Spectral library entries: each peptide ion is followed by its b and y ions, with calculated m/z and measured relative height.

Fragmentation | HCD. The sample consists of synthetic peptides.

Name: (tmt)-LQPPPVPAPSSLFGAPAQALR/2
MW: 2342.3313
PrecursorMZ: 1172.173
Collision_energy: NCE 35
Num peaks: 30
175.119 5 y1
343.254 42 b1
359.240 1 y3
471.313 100 b2
487.299 1 y4
568.366 11 b3
655.389 9 y6
657.862 4 y13(2+)
665.418 2 b4
726.426 2 y7
741.907 5 y15(2+)
783.447 6 y8
791.441 1 y16(2+)
839.967 2 y17(2+)
861.540 11 b6
888.494 40 y18(2+)
930.516 5 y9
937.020 37 y19(2+)
1029.629 3 b8
1043.600 2 y10
1130.632 3 y11
1217.664 2 y12
1314.716 18 y13
1385.754 4 y14
1482.806 64 y15
1581.875 3 y16
1678.927 20 y17
1688.957 1 b15
1775.980 25 y18
1873.033 52 y19

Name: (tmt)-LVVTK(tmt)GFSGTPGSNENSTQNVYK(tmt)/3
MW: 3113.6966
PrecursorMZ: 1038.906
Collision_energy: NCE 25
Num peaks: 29
343.254 25 b1
376.276 34 y1
442.323 9 b2
539.339 50 y2
541.391 12 b3
602.397 9 b7(2+)
638.407 9 y3
645.913 12 b8(2+)
674.424 6 b9(2+)
724.948 100 b10(2+)
752.450 19 y4
833.915 78 y13(2+)
845.501 16 b13(2+)
880.509 12 y5
902.522 16 b14(2+)
967.043 31 b15(2+)
981.557 19 y6
1067.581 22 b17(2+)
1068.589 25 y7
1118.105 9 b18(2+)
1182.134 16 b19(2+)
1182.632 34 y8
1239.156 19 b20(2+)
1287.664 12 y20(2+)
1288.690 44 b21(2+)
1370.221 12 b22(2+)
1386.732 12 y22(2+)
1448.888 38 b10
1666.823 16 y13

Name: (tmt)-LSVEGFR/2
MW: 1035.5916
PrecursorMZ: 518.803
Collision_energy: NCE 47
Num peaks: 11
175.119 100 y1
322.187 6 y2
343.254 41 b1
379.209 65 y3
430.286 85 b2
508.251 9 y4
529.355 42 b3
607.320 6 y5
658.397 30 b4
694.352 21 y6
715.419 28 b5

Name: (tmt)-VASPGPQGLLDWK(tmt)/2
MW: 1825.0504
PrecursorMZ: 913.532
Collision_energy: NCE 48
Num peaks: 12
329.239 100 b1
376.276 33 y1
400.276 65 b2
487.308 29 b3
562.355 36 y2
641.382 8 b5
677.382 7 y3
790.466 3 y4
866.493 1 b7
903.550 1 y5
923.515 1 b8
960.572 2 y6

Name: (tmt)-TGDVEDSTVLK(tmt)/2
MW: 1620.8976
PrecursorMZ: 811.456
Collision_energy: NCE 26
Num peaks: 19
331.218 18 b1
376.276 56 y1
388.239 5 b2
489.360 35 y2
503.266 100 b3
588.428 11 y3
602.335 15 b4
689.476 7 y4
731.377 18 b5
776.508 77 y5
846.404 73 b6
891.535 17 y6
933.436 6 b7
1020.577 13 y7
1034.484 10 b8
1119.646 45 y8
1133.552 16 b9
1246.636 18 b10
1291.694 11 y10

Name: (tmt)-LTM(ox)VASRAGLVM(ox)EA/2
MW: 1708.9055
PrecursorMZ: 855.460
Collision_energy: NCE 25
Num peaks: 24
343.254 76 b1
366.133 40 y3
444.302 24 b2
465.201 12 y4
502.792 13 b7(2+)
538.310 6 b8(2+)
591.337 14 b3
623.363 13 b10(2+)
635.307 5 y6
672.897 46 b11(2+)
690.406 14 b4
706.344 7 y7
746.415 44 b12(2+)
761.443 14 b5
810.936 100 b13(2+)
848.475 25 b6
862.445 16 y8
949.477 9 y9
1020.514 17 y10
1119.583 9 y11
1266.618 6 y12
1344.787 16 b11
1367.666 23 y13
1491.823 7 b12

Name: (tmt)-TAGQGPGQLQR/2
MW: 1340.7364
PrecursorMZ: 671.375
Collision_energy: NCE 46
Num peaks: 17
175.119 100 y1
303.178 11 y2
331.218 51 b1
402.255 35 b2
416.262 11 y3
459.276 43 b3
544.320 6 y4
587.335 66 b4
601.342 5 y5
644.357 89 b5
698.394 17 y6
755.416 21 y7
798.431 23 b7
883.474 4 y8
926.489 16 b8
940.496 16 y9
1011.533 19 y10

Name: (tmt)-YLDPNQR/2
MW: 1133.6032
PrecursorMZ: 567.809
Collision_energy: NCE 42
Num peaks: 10
175.119 16 y1
303.178 4 y2
393.234 19 b1
417.220 1 y3
506.318 12 b2
514.273 100 y4
621.345 54 b3
718.397 1 b4
742.384 1 y6
832.440 3 b5

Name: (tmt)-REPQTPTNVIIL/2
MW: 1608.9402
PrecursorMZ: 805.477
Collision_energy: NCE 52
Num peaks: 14
132.102 5 y1
245.186 9 y2
358.270 5 y3
386.271 100 b1
469.766 23 b6(2+)
515.314 53 b2
520.290 26 b7(2+)
577.312 44 b8(2+)
612.367 42 b3
740.425 30 b4
841.473 16 b5
1039.573 5 b7
1153.616 23 b8
1224.683 19 y11

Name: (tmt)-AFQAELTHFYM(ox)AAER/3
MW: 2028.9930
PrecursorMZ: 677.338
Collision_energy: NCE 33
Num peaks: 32
175.119 67 y1
301.207 16 b1
304.162 8 y2
375.199 12 y3
378.671 1 y6(2+)
446.236 22 y4
448.276 17 b2
452.205 3 y7(2+)
520.735 100 y8(2+)
564.306 99 b8(2+)
571.258 27 y9(2+)
576.334 40 b3
593.271 18 y5
627.800 13 y10(2+)
637.840 56 b9(2+)
647.371 47 b4
719.372 17 b10(2+)
727.840 1 y12(2+)
756.334 44 y6
776.414 89 b5
792.890 9 b11(2+)
828.408 7 b12(2+)
863.927 5 b13(2+)
865.404 2 y14(2+)
889.498 39 b6
903.403 44 y7
928.448 4 b14(2+)
990.546 57 b7
1040.462 16 y8
1127.605 2 b8
1141.510 7 y9
1254.594 1 y10

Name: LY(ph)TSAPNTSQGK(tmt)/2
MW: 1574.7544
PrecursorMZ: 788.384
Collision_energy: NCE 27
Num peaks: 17
357.121 23 b2
376.276 4 y1
433.297 13 y2
458.169 17 b3
480.769 20 y7(2+)
516.288 5 y8(2+)
545.201 9 b4
561.356 8 y3
610.328 7 y10(2+)
616.238 24 b5
648.388 11 y4
749.435 6 y5
863.478 3 y6
960.531 100 y7
1031.568 8 y8
1118.600 7 y9
1219.648 6 y10

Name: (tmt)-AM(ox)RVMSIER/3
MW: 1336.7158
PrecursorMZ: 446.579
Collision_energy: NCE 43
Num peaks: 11
175.119 100 y1
301.207 24 b1
302.676 2 b3(2+)
304.162 12 y2
417.246 13 y3
445.747 12 y7(2+)
448.243 3 b2
461.246 3 b6(2+)
504.278 50 y4
635.318 40 y5
734.387 17 y6

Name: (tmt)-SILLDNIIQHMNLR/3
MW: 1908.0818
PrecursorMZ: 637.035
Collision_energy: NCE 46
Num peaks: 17
175.119 33 y1
288.203 8 y2
317.202 52 b1
335.676 5 y5(2+)
402.246 9 y3
430.286 80 b2
533.286 29 y4
543.370 100 b3
656.454 29 b4
670.345 26 y5
771.481 97 b5
798.404 24 y6
885.524 44 b6
911.488 17 y7
998.608 4 b7
1024.572 2 y8
1138.615 1 y9

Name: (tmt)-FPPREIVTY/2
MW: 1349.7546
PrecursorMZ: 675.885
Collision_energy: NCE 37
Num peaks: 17
182.081 9 y1
283.129 13 y2
364.226 10 b4(2+)
377.239 50 b1
428.748 14 b5(2+)
474.291 6 b2
485.290 11 b6(2+)
487.769 2 y8(2+)
534.824 9 b7(2+)
571.344 8 b3
585.348 7 b8(2+)
780.425 5 y6
856.488 2 b5
877.478 11 y7
969.572 5 b6
974.531 100 y8
1068.640 3 b7